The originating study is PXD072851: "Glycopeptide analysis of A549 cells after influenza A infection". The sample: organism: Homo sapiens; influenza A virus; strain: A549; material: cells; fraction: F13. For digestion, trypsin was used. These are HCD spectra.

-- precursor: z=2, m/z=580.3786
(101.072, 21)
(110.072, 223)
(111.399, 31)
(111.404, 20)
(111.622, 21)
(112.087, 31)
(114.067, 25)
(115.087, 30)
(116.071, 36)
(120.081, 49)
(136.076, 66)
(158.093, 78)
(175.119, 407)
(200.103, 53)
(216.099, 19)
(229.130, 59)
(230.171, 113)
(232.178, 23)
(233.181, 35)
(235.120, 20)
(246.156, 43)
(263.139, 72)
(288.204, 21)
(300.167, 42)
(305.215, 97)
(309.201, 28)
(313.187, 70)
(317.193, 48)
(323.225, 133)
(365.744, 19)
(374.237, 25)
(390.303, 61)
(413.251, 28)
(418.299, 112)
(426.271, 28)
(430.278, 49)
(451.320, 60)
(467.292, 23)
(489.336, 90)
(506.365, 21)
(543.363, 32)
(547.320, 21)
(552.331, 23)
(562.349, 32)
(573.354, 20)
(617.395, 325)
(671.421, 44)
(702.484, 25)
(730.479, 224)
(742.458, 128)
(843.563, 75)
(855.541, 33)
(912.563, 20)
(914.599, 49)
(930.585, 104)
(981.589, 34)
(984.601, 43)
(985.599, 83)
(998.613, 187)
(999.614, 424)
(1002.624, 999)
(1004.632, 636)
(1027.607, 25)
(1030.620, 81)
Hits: {"[+304.2071]-LAQILAAR": "secure"}
PTMs: a TMTpro tag on the N-terminus
Share of listed intensity explained: 36%
Bonds covered: 7 of 7
Source protein: Deubiquitinase OTUD6B (OTUD6B, Q8N6M0)
Protein's organism: Homo sapiens
Neutral mass: 1158.743 Da
Peak labels:
(101.072, 21) imm(Q)
(110.072, 223) ?
(111.399, 31) ?
(111.404, 20) ?
(111.622, 21) ?
(112.087, 31) imm(R-17)
(114.067, 25) ?
(115.087, 30) ?
(116.071, 36) ?
(120.081, 49) ?
(136.076, 66) ?
(158.093, 78) y1-17
(175.119, 407) y1
(200.103, 53) ?
(216.099, 19) ?
(229.130, 59) y2-17
(230.171, 113) ?
(232.178, 23) ?
(233.181, 35) ?
(235.120, 20) ?
(246.156, 43) y2
(263.139, 72) ?
(288.204, 21) ?
(300.167, 42) y3-17
(305.215, 97) intact tag
(309.201, 28) ?
(313.187, 70) int. AQI
(317.193, 48) y3
(323.225, 133) ?
(365.744, 19) ?
(374.237, 25) ?
(390.303, 61) a1
(413.251, 28) y4-17
(418.299, 112) b1
(426.271, 28) int. AQIL
(430.278, 49) y4
(451.320, 60) ?
(467.292, 23) ?
(489.336, 90) b2
(506.365, 21) ?
(543.363, 32) y5
(547.320, 21) ?
(552.331, 23) ?
(562.349, 32) ?
(573.354, 20) ?
(617.395, 325) b3
(671.421, 44) y6
(702.484, 25) a4
(730.479, 224) b4
(742.458, 128) y7
(843.563, 75) b5
(855.541, 33) ?
(912.563, 20) ?
(914.599, 49) b6
(930.585, 104) ?
(981.589, 34) ?
(984.601, 43) ?
(985.599, 83) ?
(998.613, 187) ?
(999.614, 424) ?
(1002.624, 999) ?
(1004.632, 636) ?
(1027.607, 25) ?
(1030.620, 81) ?